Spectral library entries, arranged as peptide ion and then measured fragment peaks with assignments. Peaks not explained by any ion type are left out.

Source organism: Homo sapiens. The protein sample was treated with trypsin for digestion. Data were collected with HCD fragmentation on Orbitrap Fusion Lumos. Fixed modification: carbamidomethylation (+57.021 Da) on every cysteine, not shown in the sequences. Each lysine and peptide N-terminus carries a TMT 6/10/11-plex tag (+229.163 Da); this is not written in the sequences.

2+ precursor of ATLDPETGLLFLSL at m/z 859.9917
120.080 <136> "Imm-F"
201.123 <55> "y2-H2O"
219.133 <80> "y2"
227.102 <53> "int PE"
230.170 <51> "tag ion"
233.164 <118> "int LF-CO"
261.159 <77> "int LF"
348.191 <26> "int FLS"
402.256 <33> "b2"
498.259 <51> "int PETGL"
515.338 <80> "b3"
630.366 <999> "b4"
727.420 <45> "b5"
828.469 <29> "a6"
856.461 <195> "b6"
939.498 <33> "b7-H2O"
957.508 <70> "b7"
996.517 <85> "b8-H2O"
1014.530 <957> "b8"
1099.619 <69> "a9"
1127.614 <459> "b9"
1240.698 <164> "b10"
1387.756 <33> "b11"
Reliability: 99%